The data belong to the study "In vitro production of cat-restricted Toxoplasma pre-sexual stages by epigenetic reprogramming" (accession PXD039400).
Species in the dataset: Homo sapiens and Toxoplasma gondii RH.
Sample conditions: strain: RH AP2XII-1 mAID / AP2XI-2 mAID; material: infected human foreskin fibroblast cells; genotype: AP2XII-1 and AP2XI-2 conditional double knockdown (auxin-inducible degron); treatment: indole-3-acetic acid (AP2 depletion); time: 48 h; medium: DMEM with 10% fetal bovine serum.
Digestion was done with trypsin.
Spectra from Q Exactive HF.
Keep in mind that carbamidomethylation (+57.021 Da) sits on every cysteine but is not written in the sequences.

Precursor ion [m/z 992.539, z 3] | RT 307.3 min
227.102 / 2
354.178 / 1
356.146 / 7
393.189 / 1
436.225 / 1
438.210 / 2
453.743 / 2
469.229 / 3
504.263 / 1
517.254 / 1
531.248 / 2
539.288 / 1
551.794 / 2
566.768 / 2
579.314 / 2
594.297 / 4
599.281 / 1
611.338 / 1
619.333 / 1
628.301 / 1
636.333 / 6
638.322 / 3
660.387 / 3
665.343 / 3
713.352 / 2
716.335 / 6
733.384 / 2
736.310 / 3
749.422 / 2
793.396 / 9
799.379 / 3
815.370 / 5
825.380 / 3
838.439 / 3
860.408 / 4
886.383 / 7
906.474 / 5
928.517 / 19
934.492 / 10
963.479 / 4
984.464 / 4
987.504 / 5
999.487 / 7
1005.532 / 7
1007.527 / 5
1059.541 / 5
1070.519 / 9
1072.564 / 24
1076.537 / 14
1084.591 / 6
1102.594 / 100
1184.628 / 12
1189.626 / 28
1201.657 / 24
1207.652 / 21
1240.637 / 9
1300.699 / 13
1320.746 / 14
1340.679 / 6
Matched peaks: 227.102 internal PE, 354.178 internal PAGQ, 356.146 internal PEE, 438.210 b5, 453.743 b10(2+), 469.229 internal LPEE, 504.263 b11(2+), 551.794 y10(2+), 579.314 y4, 594.297 b7, 636.333 y5, 665.343 b8, 749.422 y6, 793.396 b9, 838.439 b17(2+), 906.474 b10, 928.517 b19-H2O(2+), 934.492 y8, 1005.532 y9, 1007.527 b11, 1076.537 b12-H2O, 1084.591 y10-H2O, 1102.594 y10, 1184.628 y11-NH3, 1189.626 b13-H2O, 1201.657 y11, 1207.652 b13, 1240.637 b26-H2O(2+)
Best match: AGHTAGVAQLTSLPEELVVPAGQLGTW(diox)LK (fairly high)
Modifications: dioxidation on W27 | Chemical formula: C133H215N35O42 | Share of listed intensity explained: 67% | Cleavages seen: 15 of 28 | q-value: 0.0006 | Source protein: CDK5 regulatory subunit-associated (BN1205_094710, V4ZIH3) | Location: 380-408 | Measured neutral mass: 2974.595 Da | Residues the ladder does not order: A1-A5, G6-V7, S12-L13, P14-L17, G22-Q23, T26-K29